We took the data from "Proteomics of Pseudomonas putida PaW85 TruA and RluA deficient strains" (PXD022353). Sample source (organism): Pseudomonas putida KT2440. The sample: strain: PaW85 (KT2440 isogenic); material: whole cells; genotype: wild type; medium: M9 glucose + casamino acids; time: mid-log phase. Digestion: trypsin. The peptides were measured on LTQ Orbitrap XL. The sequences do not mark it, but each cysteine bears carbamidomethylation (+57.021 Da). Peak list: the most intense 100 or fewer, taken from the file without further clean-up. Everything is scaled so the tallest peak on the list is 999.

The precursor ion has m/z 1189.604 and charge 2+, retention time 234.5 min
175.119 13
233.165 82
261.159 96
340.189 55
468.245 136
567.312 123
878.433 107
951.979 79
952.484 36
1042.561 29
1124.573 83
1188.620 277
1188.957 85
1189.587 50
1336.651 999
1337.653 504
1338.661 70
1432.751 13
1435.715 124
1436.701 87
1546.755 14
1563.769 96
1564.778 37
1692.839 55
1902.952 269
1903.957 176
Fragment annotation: 175.119 y1; 233.165 a2; 261.159 b2; 340.189 internal PLE; 468.245 internal QPLE; 567.312 internal PLEQV; 878.433 y7; 951.979 y16++; 952.484 y16++ iso1; 1042.561 b9; 1124.573 y9; 1336.651 y11; 1337.653 y11 iso1; 1338.661 y11 iso2; 1435.715 y12; 1546.755 y13-NH3; 1563.769 y13; 1564.778 y13 iso1; 1692.839 y14; 1902.952 y16; 1903.957 y16 iso1
Possible identities: {"LFSQPLEQVPDFVFNEDVVR": "fairly confident"}
Molecular formula: C110H164N26O33
Monoisotopic mass: 2377.1954 Da
Matched intensity: 86%
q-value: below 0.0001
Protein: Carboxy-S-adenosyl-L-methionine synthase (cmoA, Q88MX7)
Protein positions: 8-27
Protein's organism: Pseudomonas putida
Measured neutral mass: 2377.193 Da
Residues whose order the peaks leave open: L1-F2, S3-Q4, P5-L6, P10-D11, F12-V13, F14-V19